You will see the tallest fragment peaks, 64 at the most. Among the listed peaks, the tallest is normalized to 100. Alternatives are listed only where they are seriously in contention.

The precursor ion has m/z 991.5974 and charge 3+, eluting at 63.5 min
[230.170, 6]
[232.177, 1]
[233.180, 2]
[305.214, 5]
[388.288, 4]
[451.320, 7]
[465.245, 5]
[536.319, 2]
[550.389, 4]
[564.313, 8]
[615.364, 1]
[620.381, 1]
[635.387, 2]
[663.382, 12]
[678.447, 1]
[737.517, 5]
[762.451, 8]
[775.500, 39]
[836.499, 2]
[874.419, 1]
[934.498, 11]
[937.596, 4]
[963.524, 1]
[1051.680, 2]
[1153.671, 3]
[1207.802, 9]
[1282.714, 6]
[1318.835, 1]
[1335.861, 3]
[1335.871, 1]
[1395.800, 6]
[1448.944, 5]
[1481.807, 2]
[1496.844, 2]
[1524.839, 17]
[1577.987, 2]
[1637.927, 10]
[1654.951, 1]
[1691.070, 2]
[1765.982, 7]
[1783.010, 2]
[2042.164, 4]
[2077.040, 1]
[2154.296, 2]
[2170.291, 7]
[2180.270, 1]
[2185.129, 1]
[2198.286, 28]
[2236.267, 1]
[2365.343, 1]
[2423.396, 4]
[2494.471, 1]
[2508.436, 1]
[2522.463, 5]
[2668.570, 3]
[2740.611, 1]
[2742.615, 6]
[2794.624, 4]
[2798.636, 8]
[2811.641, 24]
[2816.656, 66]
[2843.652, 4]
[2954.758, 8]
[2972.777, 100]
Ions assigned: 305.214 [whole tag], 451.320 [y1+], 550.389 [y2+], 678.447 [y3+], 737.517 [b1+], 775.500 [y4+], 937.596 [b3+], 1153.671 [b5+], 1207.802 [y5+], 1282.714 [b6+], 1318.835 [y6-NH3+], 1335.861 [y6+], 1395.800 [b7+], 1448.944 [y7+], 1496.844 [a8+], 1524.839 [b8+], 1577.987 [y8+], 1637.927 [b9+], 1691.070 [y9+], 1765.982 [b10+], 2170.291 [a11+], 2180.270 [b11-H2O+], 2198.286 [b11+], 2236.267 [y14+], 2423.396 [b13+], 2494.471 [a14+], 2522.463 [b14+], 2972.777 [precursor+]
First choice: [TMTpro]-K[TMTpro]AESEELEIQK[TMTpro]PQVK[TMTpro] (secure)
PTMs: a TMTpro tag on the N-terminus, a TMTpro tag on K1, a TMTpro tag on K11 and a TMTpro tag on K15; Chemical formula: C108[13C]28H230N24[15N]8O39; Calculated mass: 2971.7700 Da; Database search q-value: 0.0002; Organism: Rattus norvegicus; Precursor neutral mass: 2971.770 Da; Residues the ladder does not order: A2-E3, S4-E5

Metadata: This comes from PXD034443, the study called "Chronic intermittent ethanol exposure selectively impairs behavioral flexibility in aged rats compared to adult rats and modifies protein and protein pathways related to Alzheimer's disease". Material from Rattus norvegicus was analysed. Conditions of this sample: material: hippocampus; time: young adult (8 weeks old at start); tmt mix: ethanol gavage and water gavage rats; fraction: 5. Proteins were proteolysed with trypsin. Run on Q Exactive HF.